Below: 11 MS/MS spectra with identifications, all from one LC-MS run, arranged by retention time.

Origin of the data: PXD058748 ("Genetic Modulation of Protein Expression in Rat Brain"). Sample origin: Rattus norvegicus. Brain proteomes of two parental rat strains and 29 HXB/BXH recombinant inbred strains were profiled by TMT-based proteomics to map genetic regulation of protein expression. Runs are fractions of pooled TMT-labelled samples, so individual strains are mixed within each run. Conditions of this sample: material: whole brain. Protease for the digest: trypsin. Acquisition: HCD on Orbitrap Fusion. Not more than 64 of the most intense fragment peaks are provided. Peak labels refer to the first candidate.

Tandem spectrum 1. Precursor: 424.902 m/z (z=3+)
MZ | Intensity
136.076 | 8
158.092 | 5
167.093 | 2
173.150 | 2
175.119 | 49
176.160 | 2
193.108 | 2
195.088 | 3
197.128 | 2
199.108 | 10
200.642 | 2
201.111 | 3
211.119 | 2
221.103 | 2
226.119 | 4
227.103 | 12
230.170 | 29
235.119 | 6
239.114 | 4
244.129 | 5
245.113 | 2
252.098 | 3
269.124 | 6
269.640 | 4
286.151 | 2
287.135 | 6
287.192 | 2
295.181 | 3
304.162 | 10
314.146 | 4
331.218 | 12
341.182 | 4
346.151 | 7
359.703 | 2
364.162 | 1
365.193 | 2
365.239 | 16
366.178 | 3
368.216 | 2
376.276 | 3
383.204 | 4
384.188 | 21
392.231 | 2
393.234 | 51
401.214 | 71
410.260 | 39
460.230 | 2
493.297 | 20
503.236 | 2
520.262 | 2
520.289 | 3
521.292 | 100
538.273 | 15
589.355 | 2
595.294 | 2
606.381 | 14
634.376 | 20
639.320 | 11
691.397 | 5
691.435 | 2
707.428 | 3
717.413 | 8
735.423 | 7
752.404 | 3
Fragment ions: b2 = 521.292, y3 = 401.214, b1 = 393.234, y1 = 175.119, cleaved tag = 230.170, y3-NH3 = 384.188, b3 = 634.376, a2 = 493.297, a1 = 365.239, y4 = 538.273, a3 = 606.381, int PE = 227.103, y5 = 639.320, int PE-CO = 199.108, y2 = 304.162, b4-H2O = 717.413, Imm-Y = 136.076, int HPE-H2O = 346.151, b4 = 735.423, y2-NH3 = 287.135, int HP = 235.119, y1-NH3 = 158.092, y3-H2O = 383.204, int TH = 239.114, y4++ = 269.640, y3++ = 201.111, a4 = 707.428, y6 = 752.404, int TH-CO = 211.119, y2-H2O = 286.151, int TH-H2O = 221.103, y4-H2O = 520.262, int HPE = 364.162
Call: (+229.16)-YQITHPER - 99%

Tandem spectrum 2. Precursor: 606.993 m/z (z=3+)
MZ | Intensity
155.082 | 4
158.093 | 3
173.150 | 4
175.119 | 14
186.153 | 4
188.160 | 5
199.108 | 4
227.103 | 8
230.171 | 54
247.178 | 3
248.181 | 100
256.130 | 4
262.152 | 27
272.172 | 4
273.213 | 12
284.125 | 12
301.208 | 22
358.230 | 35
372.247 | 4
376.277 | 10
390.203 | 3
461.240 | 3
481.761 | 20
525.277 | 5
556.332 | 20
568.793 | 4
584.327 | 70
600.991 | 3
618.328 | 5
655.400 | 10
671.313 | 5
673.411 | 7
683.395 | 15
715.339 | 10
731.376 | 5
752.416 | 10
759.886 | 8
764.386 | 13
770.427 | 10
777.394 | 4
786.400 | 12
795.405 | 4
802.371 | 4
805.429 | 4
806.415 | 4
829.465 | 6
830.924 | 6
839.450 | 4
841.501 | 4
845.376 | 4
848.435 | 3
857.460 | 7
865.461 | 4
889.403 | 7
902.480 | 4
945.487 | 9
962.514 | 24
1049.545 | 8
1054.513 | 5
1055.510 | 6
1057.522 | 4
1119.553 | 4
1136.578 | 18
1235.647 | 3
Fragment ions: cleaved tag = 230.171, b1 = 358.230, y10 = 1136.578, b4 = 683.395, y1 = 175.119, a4 = 655.400, b5-H2O = 752.416, b5 = 770.427, y9 = 1049.545, y13++ = 731.376, y9++ = 525.277, y10++ = 568.793, y10-NH3 = 1119.553, y1-NH3 = 158.093, precursor-H2O+++ = 600.991
Call: (+229.16)-QPDLSNIAVQPDHR - 90%

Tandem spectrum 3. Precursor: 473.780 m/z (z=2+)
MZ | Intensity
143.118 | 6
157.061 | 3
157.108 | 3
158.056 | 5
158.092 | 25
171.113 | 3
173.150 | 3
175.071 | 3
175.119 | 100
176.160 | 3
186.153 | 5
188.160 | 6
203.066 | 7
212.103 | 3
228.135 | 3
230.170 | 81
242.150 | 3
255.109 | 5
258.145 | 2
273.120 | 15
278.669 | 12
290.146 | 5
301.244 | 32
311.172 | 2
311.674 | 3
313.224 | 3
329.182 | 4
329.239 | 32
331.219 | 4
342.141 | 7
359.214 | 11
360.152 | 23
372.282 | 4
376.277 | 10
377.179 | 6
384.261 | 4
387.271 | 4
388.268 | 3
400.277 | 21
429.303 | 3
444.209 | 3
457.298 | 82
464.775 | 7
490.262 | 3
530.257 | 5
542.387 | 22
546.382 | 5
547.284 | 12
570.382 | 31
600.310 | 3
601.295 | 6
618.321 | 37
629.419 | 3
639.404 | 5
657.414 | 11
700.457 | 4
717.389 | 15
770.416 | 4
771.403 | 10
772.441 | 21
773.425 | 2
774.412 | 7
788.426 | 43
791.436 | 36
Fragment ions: y1 = 175.119, b3 = 457.298, cleaved tag = 230.170, y6 = 618.321, b1 = 329.239, a1 = 301.244, b4 = 570.382, y1-NH3 = 158.092, y3-NH3 = 360.152, a4 = 542.387, b2 = 400.277, b6 = 772.441, y2-NH3 = 273.120, y5 = 547.284, b5 = 657.414, int SD = 203.066, precursor-H2O++ = 464.775, int GI-CO = 143.118, y3 = 377.179, y6-NH3 = 601.295, y2 = 290.146, b5-H2O = 639.404, y5-NH3 = 530.257, int AGIS = 329.182, a2 = 372.282, a5 = 629.419, int SD-CO = 175.071, int AGI = 242.150, y1-H2O = 157.108, a3 = 429.303, y6-H2O = 600.310, int GI = 171.113, y4 = 490.262, int GIS = 258.145
Call: (+229.16)-VAGISDR - 99%

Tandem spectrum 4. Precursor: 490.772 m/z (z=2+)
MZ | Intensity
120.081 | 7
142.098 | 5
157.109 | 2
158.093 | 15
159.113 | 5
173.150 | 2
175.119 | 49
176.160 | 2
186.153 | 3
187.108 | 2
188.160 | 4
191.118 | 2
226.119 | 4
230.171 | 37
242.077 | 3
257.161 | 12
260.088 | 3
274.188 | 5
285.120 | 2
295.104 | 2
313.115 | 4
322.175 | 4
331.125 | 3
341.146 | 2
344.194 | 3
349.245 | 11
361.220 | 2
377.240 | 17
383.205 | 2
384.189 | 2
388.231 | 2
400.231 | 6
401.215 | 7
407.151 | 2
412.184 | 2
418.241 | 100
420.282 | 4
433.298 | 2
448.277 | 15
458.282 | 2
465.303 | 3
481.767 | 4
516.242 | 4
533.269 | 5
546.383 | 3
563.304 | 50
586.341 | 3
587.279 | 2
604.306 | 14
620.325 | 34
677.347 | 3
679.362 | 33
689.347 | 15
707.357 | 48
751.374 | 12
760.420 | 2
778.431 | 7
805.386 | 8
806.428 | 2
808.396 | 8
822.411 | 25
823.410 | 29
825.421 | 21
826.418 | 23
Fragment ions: y4 = 418.241, b3 = 563.304, y1 = 175.119, b5 = 707.357, cleaved tag = 230.171, b4 = 620.325, a5 = 679.362, b1 = 377.240, b5-H2O = 689.347, y1-NH3 = 158.093, b2 = 448.277, y6 = 604.306, y2-NH3 = 257.161, a1 = 349.245, Imm-F = 120.081, y4-NH3 = 401.215, a6 = 778.431, y4-H2O = 400.231, y5 = 533.269, y2 = 274.188, int SV-CO = 159.113, y5-NH3 = 516.242, precursor-H2O++ = 481.767, a2 = 420.282, y3-NH3 = 344.194, int ADGS = 331.125, int DGS = 260.088, int DGS-H2O = 242.077, y6-NH3 = 587.279, b6 = 806.428, y3 = 361.220, int SV = 187.108, y1-H2O = 157.109
Call: (+229.16)-FADGSVR - 99%

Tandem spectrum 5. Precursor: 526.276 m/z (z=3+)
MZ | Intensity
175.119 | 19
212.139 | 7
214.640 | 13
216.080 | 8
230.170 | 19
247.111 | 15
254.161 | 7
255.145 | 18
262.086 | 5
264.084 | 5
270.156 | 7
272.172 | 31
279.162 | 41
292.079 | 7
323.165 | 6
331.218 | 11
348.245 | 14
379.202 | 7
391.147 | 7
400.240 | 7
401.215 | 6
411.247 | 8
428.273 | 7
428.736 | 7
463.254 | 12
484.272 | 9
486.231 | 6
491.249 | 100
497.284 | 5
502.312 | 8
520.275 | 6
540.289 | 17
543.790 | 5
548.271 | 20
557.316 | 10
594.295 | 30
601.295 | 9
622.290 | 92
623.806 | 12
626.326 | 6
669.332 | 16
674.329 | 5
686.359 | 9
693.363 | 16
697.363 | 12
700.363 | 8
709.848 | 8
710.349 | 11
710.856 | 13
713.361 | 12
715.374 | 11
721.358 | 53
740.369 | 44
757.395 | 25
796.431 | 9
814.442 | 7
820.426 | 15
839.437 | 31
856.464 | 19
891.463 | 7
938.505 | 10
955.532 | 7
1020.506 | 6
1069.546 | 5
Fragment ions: b2 = 491.249, b3 = 622.290, b4 = 721.358, y6-NH3 = 740.369, y4++ = 279.162, y2 = 272.172, y7-NH3 = 839.437, a3 = 594.295, y6 = 757.395, y7 = 856.464, cleaved tag = 230.170, y1 = 175.119, y2-NH3 = 255.145, y4-NH3 = 540.289, a4 = 693.363, y5-NH3 = 669.332, b5 = 820.426, y3++ = 214.640, y10++ = 623.806, a2 = 463.254, b1 = 331.218, y4 = 557.316, y8-NH3 = 938.505, y5 = 686.359, y3-NH3 = 411.247, y3 = 428.273, b6 = 891.463, int C(+57.02)M = 292.079, y8 = 955.532, y7++ = 428.736, y4-H2O++ = 270.156, y2-H2O = 254.161, int C(+57.02)MV = 391.147, y6++ = 379.202, precursor-H2O+++ = 520.275, int AEER = 486.231, b7 = 1020.506, y9-NH3 = 1069.546, int C(+57.02)M-CO = 264.084, y9++ = 543.790
Call: (+229.16)-TC(+57.02)MVVAEERPR - 99%

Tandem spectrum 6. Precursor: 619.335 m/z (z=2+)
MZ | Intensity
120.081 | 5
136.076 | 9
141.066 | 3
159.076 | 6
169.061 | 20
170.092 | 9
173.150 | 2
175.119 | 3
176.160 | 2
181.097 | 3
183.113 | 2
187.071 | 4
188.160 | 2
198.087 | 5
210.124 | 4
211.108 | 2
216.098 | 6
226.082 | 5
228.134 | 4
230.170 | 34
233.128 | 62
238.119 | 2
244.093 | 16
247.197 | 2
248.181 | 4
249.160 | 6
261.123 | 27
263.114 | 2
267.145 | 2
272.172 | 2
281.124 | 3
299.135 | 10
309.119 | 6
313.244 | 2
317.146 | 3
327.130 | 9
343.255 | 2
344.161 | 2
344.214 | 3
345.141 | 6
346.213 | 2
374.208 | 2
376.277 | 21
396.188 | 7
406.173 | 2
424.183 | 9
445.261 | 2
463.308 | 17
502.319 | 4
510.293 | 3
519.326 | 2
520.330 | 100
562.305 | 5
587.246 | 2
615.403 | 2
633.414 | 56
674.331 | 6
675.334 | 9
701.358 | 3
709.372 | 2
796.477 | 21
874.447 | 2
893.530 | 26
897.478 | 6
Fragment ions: y3 = 520.330, int PY-CO = 233.128, y4 = 633.414, cleaved tag = 230.170, int PY = 261.123, y6 = 893.530, y1 = 376.277, y5 = 796.477, b2-H2O = 169.061, y2 = 463.308, b3 = 244.093, Imm-Y = 136.076, b4-H2O = 327.130, b5-H2O = 424.183, a3 = 216.098, a2 = 159.076, b4 = 345.141, b3-H2O = 226.082, b2 = 187.071, y3-H2O = 502.319, a4 = 317.146, y4-H2O = 615.403, b6-H2O = 587.246, int PYI = 374.208
Call: (+42.01)-SGGTPYIGSK(+229.16) - 99%

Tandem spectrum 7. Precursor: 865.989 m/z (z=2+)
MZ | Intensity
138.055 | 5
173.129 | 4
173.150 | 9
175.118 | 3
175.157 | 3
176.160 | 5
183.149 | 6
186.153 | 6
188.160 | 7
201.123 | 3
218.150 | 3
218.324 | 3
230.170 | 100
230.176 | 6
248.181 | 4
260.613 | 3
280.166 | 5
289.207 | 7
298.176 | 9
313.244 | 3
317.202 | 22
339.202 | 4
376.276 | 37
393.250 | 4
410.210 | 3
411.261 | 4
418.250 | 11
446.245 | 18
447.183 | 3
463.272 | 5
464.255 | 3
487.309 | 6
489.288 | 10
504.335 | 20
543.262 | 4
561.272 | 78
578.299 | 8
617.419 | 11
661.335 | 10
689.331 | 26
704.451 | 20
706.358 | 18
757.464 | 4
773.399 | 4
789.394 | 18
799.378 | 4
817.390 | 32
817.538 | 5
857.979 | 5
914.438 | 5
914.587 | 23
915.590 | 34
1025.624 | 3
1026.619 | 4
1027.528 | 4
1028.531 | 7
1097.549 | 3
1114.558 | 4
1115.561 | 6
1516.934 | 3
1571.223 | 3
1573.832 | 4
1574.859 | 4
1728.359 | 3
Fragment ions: cleaved tag = 230.170, b3 = 561.272, y1 = 376.276, b5 = 817.390, b4 = 689.331, y6 = 914.587, b1 = 317.202, y4 = 704.451, y2 = 504.335, b2 = 446.245, a5 = 789.394, y3 = 617.419, a2 = 418.250, a4 = 661.335, int PLS = 298.176, a1 = 289.207, y2-NH3 = 487.309, int PLS-H2O = 280.166, y5 = 817.538, b6 = 914.438, b7 = 1027.528, int LS-CO = 173.129, int QPL = 339.202, b8 = 1114.558, b3-H2O = 543.262, y7-NH3 M+1 = 1026.619, b5-H2O = 799.378, int PLSL = 411.261, y7-NH3 = 1025.624, int LS = 201.123
Call: (+229.16)-SEDQQPLSLQK(+229.16) - 99%

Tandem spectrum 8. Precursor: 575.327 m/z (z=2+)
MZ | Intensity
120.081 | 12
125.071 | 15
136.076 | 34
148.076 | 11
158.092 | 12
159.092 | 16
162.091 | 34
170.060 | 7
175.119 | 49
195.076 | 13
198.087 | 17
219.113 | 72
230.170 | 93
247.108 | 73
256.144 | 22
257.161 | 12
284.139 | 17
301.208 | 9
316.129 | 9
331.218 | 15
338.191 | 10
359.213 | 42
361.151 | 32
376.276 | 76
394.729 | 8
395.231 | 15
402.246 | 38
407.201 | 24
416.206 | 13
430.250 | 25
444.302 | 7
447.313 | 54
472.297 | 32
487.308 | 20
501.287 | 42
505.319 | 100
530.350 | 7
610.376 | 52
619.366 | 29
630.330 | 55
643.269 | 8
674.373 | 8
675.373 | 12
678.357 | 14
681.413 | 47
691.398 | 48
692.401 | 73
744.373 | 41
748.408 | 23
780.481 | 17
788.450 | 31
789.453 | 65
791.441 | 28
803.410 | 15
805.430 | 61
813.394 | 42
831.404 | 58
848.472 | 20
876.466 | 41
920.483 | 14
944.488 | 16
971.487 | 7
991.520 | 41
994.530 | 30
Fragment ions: cleaved tag = 230.170, b5 = 805.430, y1 = 175.119, b1 = 359.213, b6 = 876.466, y4 = 402.246, b2 = 472.297, b3 = 619.366, y7 = 791.441, b4 = 748.408, a6 = 848.472, a1 = 331.218, y6 = 678.357, y2-NH3 = 257.161, y1-NH3 = 158.092, Imm-F = 120.081, a2 = 444.302
Call: (+229.16)-ELFEGAVR - 99%

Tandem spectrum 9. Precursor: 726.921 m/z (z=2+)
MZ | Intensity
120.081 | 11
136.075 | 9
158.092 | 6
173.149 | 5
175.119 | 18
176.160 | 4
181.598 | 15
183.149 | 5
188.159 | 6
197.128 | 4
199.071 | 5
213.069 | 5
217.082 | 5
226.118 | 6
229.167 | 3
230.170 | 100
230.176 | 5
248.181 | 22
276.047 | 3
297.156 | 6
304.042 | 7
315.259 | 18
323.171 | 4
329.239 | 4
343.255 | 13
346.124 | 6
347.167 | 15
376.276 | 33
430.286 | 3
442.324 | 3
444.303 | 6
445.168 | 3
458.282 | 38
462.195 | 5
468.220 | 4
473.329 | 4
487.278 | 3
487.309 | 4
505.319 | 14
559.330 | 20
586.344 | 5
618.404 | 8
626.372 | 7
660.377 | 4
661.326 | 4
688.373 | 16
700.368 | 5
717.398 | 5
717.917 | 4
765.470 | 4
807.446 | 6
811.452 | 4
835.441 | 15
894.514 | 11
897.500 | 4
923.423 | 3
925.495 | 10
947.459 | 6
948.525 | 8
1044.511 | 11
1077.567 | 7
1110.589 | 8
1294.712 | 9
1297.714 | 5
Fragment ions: cleaved tag = 230.170, y1 = 376.276, b3 = 559.330, a1 = 315.259, b4 = 688.373, b5 = 835.441, y2 = 505.319, b1 = 343.255, Imm-F = 120.081, y5 = 894.514, y7 = 1110.589, b6 = 948.525, y3 = 618.404, b7 = 1077.567, a5 = 807.446, b2 = 444.303, int TDE = 346.124, y4 = 765.470, a4 = 660.377, precursor-H2O++ = 717.917, y2-H2O = 487.309
Call: (+229.16)-ITDEFIEK(+229.16) - 99%

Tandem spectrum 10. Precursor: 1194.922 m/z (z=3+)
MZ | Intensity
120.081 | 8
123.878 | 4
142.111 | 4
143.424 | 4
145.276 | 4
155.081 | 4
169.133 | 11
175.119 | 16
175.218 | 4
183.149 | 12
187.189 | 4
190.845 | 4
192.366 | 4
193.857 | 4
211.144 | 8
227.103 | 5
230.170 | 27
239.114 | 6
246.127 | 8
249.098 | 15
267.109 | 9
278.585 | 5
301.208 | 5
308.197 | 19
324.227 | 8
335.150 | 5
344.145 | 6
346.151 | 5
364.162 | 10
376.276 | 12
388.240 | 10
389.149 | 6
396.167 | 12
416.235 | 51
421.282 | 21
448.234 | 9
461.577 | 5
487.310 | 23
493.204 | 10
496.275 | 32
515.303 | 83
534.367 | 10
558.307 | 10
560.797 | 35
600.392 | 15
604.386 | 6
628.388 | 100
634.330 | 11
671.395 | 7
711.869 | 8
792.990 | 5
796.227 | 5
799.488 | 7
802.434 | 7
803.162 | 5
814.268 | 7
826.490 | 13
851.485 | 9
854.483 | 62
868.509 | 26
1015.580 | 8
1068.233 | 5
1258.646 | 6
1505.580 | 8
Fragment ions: b4 = 628.388, b3 = 515.303, b6 = 854.483, b2 = 416.235, b8++ = 560.797, b7++ = 496.275, cleaved tag = 230.170, y7 = 868.509, a3 = 487.310, int PPII = 421.282, int PPI = 308.197, y1 = 175.119, int EH-H2O = 249.098, a4 = 600.392, a6 = 826.490, int IP-CO = 183.149, b9++ = 634.330, a2 = 388.240, int PEH = 364.162, int PEHE = 493.204, int PPIIL = 534.367, y7-NH3 = 851.485, int EH = 267.109, y3 = 448.234, int PII = 324.227, Imm-F = 120.081, int IP = 211.144, y8 = 1015.580, int C(+57.02)LD = 389.149, int LDD = 344.145, int EH-CO = 239.114, int PEH-H2O = 346.151, y2 = 335.150, int PE = 227.103, int GP = 155.081
Call: (+229.16)-GEVIPEHEFATGPVC(+57.02)LDDENEFPPIILC(+57.02)R - 90%

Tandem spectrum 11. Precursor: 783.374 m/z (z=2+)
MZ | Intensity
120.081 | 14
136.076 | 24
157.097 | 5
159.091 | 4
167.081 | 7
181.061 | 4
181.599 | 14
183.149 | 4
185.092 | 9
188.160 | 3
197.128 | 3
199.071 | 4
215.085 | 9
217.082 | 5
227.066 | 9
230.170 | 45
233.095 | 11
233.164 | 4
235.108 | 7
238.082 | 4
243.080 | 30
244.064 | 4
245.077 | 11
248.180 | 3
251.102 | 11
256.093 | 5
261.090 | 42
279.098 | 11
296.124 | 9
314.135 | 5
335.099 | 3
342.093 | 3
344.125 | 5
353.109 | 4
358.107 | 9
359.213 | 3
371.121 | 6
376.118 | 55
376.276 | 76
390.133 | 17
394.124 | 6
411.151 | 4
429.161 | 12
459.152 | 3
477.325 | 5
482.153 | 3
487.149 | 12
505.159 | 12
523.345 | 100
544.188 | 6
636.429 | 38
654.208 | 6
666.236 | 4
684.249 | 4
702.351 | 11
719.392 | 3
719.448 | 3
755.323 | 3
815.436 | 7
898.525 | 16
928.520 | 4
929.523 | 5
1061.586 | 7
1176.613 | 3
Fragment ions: y2 = 523.345, y1 = 376.276, int MED = 376.118, cleaved tag = 230.170, b2 = 261.090, y3 = 636.429, b2-H2O = 243.080, Imm-Y = 136.076, b3 = 390.133, y5 = 898.525, Imm-F = 120.081, b4 = 505.159, b4-H2O = 487.149, int ED = 245.077, int DY-CO = 251.102, int DY = 279.098, a2 = 233.095, int ED-H2O = 227.066, int MED-H2O = 358.107, y6 = 1061.586, int DYD = 394.124, int ED-CO = 217.082, y7 = 1176.613
Call: (+42.01)-SMEDYDFLFK(+229.16) - 99%